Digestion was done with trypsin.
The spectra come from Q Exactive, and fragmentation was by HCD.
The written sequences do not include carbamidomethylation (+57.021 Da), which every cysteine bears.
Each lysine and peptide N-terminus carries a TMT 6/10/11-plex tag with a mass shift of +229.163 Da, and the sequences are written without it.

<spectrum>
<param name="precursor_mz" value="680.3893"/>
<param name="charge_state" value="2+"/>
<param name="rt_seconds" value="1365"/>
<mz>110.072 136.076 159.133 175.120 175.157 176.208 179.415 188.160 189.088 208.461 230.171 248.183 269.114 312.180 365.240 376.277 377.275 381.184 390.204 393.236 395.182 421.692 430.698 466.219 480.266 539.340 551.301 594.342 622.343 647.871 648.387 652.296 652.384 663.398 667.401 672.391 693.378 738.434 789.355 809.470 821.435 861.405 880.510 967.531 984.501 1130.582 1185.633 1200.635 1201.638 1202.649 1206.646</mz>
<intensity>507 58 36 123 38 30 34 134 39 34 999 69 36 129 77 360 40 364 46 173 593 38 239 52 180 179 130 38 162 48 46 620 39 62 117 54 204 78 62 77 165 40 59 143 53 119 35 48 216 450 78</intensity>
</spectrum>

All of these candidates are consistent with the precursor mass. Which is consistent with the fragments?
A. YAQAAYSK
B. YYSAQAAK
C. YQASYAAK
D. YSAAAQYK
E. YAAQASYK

Best fit: D
How many b and y ions match? 4 for A, 4 for B, 4 for C, 14 for D and 6 for E.

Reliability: 99%
Fragment matches: 136.076: imm(Y) | 230.171: cleaved tag | 365.240: a1 | 376.277: y1 | 393.236: b1 | 480.266: b2 | 539.340: y2 | 551.301: b3 | 594.342: a4 | 622.343: b4 | 667.401: y3 | 693.378: b5 | 738.434: y4 | 809.470: y5 | 821.435: b6 | 880.510: y6 | 967.531: y7 | 984.501: b7